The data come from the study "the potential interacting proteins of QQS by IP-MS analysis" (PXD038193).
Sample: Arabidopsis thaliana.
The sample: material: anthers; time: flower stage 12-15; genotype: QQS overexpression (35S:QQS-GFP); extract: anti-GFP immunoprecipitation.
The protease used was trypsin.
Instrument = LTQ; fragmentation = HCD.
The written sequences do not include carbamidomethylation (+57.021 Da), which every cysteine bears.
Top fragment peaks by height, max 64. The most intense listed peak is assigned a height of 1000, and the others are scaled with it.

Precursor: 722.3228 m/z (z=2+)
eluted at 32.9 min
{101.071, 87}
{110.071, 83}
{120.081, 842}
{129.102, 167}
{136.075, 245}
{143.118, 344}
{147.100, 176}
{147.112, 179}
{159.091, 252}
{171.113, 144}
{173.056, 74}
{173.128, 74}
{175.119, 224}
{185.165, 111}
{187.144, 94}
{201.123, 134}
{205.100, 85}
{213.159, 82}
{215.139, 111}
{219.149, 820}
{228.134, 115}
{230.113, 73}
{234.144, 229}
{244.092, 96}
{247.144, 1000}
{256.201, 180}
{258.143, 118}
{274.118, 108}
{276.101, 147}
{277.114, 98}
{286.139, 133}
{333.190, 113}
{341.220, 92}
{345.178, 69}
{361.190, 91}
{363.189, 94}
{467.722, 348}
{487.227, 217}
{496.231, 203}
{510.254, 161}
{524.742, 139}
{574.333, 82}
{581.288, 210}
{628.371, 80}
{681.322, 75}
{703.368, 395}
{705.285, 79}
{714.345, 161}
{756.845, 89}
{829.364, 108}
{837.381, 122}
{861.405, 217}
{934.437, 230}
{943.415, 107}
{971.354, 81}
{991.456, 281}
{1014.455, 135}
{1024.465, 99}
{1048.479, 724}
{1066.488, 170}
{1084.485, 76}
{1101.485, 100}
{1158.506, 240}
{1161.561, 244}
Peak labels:
mz,ion
147.112,y1 +K
234.144,y2 +S
363.189,y3 +E
510.254,y4 +F
714.345,y6 +GF
943.415,y8 +ND
1014.455,y9 +A
1101.485,y10 +S
1158.506,y11 +G
173.056,b2 +DG
286.139,b3 +L
129.102,y1-18
345.178,y3-18
258.143,a3
228.134,GLG internal
120.081,Imm-F
Likeliest peptide: DGLGSANDGFFESK [firm, 99%]
PTMs: none
Theoretical neutral mass: 1442.6314 Da
Backbone bonds with an ion: 10 of 13
Neutral mass: 1442.631 Da